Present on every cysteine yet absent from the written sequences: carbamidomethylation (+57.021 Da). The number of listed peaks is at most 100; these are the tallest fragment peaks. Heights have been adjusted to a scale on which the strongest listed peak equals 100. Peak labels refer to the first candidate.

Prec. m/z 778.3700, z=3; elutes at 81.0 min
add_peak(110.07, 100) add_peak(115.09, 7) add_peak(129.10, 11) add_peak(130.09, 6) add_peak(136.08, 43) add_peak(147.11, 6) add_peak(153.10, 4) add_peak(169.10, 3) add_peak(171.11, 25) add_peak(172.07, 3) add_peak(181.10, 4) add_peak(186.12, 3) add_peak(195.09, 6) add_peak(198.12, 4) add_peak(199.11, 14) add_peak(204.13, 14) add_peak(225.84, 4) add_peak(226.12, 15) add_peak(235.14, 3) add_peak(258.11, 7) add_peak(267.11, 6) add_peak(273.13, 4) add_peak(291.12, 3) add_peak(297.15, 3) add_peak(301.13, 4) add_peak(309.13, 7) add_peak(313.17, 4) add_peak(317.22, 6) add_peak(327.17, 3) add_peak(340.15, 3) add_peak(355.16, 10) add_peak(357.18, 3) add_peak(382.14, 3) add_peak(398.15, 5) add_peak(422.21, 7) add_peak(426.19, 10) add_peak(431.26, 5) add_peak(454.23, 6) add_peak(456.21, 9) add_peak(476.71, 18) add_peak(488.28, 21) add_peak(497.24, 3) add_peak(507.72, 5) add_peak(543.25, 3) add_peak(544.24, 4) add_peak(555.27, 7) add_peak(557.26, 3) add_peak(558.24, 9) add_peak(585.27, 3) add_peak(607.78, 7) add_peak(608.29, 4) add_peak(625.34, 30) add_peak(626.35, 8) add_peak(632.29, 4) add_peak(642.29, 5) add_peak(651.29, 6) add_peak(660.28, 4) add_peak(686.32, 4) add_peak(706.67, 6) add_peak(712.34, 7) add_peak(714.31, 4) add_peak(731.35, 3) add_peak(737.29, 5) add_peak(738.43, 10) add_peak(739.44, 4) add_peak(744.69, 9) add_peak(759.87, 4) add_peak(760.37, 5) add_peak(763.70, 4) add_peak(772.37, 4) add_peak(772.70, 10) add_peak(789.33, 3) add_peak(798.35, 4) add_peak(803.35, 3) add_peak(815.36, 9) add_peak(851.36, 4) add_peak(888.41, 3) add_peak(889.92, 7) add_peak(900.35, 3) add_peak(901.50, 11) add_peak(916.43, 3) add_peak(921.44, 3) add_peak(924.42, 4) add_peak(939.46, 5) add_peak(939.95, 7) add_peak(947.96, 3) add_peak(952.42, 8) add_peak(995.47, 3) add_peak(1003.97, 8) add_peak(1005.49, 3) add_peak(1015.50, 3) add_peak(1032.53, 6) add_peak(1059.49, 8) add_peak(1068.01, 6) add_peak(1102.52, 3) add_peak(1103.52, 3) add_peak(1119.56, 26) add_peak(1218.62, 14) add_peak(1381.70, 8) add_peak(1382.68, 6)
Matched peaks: 147.11 = y1; 204.13 = y2; 317.22 = y3; 431.26 = y4; 488.28 = y5; 625.34 = y6; 313.17 = y6(2+); 738.43 = y7; 1032.53 = y9; 1119.56 = y10; 1218.62 = y11; 1381.70 = y12; 759.87 = y13(2+); 889.92 = y15(2+); 939.46 = y16(2+); 1003.97 = y17(2+); 1068.01 = y18(2+); 712.34 = y18(3+); 744.69 = y19(3+); 199.11 = b2; 327.17 = b3; 456.21 = b4; 555.27 = b5; 686.32 = b6; 815.36 = b7; 952.42 = b8; 476.71 = b8(2+); 558.24 = b9(2+); 607.78 = b10(2+); 651.29 = b11(2+); 798.35 = b13(2+); 129.10 = y1-18; 130.09 = y1-17; 186.12 = y2-18; 1015.50 = y9-17; 1102.52 = y10-17; 995.47 = y17-17(2+); 1059.49 = y18-17(2+); 181.10 = b2-18; 642.29 = b11-18(2+); 171.11 = a2; 924.42 = a8; 772.37 = precursor-18(3+); 772.70 = precursor-17(3+); 172.07 = internal GN; 195.09 = internal HG; 198.12 = internal PQ-28; 226.12 = internal PQ; 258.11 = internal QE; 267.11 = internal EH; 273.13 = internal HY-28; 301.13 = internal HY; 355.16 = internal PQE; 357.18 = internal QEV; 398.15 = internal MEH; 422.21 = internal IHGN; 454.23 = internal PQEV; 585.27 = internal PQEVM; 714.31 = internal PQEVME; 110.07 = H immonium; 136.08 = Y immonium; 760.37 = y13(2+)+i; 939.95 = y16(2+)+i
ID: TPQEVMEHYVSMYIHGNLGK
Reliability: 99%
Next best: none close
Modifications: none
Calculated mass: 2332.0980 Da
Intensity explained: 80%
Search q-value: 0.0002
Stretches of unproven order: M12-Y13

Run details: Sample species: Homo sapiens. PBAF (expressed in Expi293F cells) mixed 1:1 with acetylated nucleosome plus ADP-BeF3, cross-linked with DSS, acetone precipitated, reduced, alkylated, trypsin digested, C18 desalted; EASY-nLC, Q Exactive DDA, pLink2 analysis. Sample details: strain: Expi293F; material: purified recombinant PBAF complex bound to acetylated nucleosome; treatment: DSS cross-linking with ADP-BeF3. The digesting enzyme was trypsin. Measured on Q Exactive (HCD).